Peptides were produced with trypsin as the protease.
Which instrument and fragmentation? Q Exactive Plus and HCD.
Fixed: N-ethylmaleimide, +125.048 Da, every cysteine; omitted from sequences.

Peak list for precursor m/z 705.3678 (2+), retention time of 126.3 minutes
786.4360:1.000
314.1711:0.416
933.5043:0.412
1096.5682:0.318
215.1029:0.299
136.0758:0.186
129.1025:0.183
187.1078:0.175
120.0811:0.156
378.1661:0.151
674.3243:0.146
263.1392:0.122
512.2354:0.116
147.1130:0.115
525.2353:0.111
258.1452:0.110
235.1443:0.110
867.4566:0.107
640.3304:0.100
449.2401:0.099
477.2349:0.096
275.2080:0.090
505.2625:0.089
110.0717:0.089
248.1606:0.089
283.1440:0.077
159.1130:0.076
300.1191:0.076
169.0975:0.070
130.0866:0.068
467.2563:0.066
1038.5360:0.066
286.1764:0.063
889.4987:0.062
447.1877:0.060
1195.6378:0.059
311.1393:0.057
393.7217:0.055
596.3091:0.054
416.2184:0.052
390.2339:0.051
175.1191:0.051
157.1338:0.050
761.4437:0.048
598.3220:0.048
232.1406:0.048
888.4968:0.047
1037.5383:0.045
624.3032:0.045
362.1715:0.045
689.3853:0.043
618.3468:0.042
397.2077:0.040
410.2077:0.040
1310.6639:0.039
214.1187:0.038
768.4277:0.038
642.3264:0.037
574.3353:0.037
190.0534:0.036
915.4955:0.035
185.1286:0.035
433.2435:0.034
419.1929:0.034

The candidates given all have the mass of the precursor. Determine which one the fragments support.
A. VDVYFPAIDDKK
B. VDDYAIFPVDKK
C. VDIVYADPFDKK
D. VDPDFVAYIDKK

Choice A, VDVYFPAIDDKK. A count of matched b and y ions gives 18 for A, 7 for B, 7 for C and 7 for D.

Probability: 99%
Fragment ions:
  147.1130 y1
  275.2080 y2
  390.2339 y3
  505.2625 y4
  618.3468 y5
  689.3853 y6
  786.4360 y7
  393.7217 y7++
  933.5043 y8
  467.2563 y8++
  1096.5682 y9
  1195.6378 y10
  598.3220 y10++
  1310.6639 y11
  215.1029 b2
  314.1711 b3
  477.2349 b4
  624.3032 b5
  129.1025 y1-H2O
  130.0866 y1-NH3
  768.4277 y7-H2O
  915.4955 y8-H2O
  187.1078 a2
  286.1764 a3
  449.2401 a4
  596.3091 a5
  157.1338 internal-AI-CO
  169.0975 internal-PA
  185.1286 internal-AI
  235.1443 internal-VY-CO
  263.1392 internal-VY
  283.1440 internal-YF-CO
  311.1393 internal-YF
  378.1661 internal-DVY
  397.2077 internal-PAID
  410.2077 internal-VYF
  512.2354 internal-PAIDD
  525.2353 internal-DVYF
  640.3304 internal-PAIDDK
  120.0811 immonium F
  136.0758 immonium Y